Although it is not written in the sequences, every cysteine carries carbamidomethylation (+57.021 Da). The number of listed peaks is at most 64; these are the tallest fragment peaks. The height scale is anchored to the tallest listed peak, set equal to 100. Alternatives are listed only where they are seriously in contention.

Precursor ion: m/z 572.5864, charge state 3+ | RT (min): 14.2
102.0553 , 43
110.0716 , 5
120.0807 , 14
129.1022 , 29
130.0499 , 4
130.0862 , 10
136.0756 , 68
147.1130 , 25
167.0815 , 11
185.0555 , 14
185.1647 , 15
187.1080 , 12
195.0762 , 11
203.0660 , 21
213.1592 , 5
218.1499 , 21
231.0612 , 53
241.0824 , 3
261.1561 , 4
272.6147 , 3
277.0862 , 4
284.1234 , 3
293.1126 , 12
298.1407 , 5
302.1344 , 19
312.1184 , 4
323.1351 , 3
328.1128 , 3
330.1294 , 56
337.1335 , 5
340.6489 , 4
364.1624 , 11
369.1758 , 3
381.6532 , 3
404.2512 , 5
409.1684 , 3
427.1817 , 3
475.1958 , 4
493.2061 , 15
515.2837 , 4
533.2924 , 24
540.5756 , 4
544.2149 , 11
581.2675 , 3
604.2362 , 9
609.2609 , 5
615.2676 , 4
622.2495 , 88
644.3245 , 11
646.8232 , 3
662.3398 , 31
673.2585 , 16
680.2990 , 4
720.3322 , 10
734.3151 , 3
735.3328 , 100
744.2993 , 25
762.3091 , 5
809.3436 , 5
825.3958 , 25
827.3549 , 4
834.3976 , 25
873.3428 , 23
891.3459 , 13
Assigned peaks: y1+ +K (147.1130), y2+ +A (218.1499), y4+ +SV (404.2512), y5+ +E (533.2924), y6+ +E (662.3398), y7+ +Y (825.3958), y12++ (720.3322), b2+ +EM(ox) (277.0862), b6+ (762.3091), b6++ (381.6532), b7+ +E (891.3459), y1-H2O+ (129.1022), y1-NH3+ (130.0862), y5-H2O+ (515.2837), y6-H2O+ (644.3245), b4-H2O+ (544.2149), b4-H2O++ (272.6147), b5-H2O+ (673.2585), b5-H2O++ (337.1335), b6-H2O+ (744.2993), b7-CH4SO+ (827.3549), b7-H2O+ (873.3428), a1+ (102.0553), a6+ (734.3151), internal EAE-H2O (312.1184), internal EAE (330.1294), Y immonium (136.0756)
Top hit: EM(ox)EREAEYEESVAK (99%)
Mass error: +1.0 ppm
Backbone bonds with an ion: 8 of 13
Source protein: WD repeat-containing protein 3 (WDR3, Q9UNX4)
Taxon: Homo sapiens
Precursor neutral mass: 1714.737 Da

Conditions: Biological source: Homo sapiens. The sample was digested using trypsin. Fragmentation: HCD.